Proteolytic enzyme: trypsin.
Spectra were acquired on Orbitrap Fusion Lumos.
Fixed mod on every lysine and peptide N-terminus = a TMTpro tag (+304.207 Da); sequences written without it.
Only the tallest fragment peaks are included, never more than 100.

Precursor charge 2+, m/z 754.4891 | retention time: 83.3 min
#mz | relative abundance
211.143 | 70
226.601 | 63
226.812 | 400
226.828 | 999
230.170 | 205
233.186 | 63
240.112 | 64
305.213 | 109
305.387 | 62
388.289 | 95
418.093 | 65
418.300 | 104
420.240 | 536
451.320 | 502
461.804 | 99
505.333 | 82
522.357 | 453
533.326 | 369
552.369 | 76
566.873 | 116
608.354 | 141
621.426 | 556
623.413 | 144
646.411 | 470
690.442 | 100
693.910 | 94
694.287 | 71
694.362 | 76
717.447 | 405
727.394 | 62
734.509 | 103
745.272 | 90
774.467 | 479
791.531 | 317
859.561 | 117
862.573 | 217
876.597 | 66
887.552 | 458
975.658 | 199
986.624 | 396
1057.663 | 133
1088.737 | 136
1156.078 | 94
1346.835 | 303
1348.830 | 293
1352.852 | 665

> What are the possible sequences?
1. DLLAGIVAK - 99%

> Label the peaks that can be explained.
- y1, 451.320
- y2, 522.357
- y3, 621.426
- y4, 734.509
- y5, 791.531
- y6, 862.573
- y7, 975.658
- y8, 1088.737
- b1, 420.240
- b2, 533.326
- b3, 646.411
- b4, 717.447
- b5, 774.467
- b6, 887.552
- b7, 986.624
- b8, 1057.663
- a2, 505.333
- a6, 859.561
- cleaved tag, 305.213

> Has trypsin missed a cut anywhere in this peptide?
Count: 0.

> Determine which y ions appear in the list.
y1, y2, y3, y4, y5, y6, y7 and y8.

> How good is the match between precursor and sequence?
A theoretical m/z of 754.4888 puts the error at +0.4 ppm.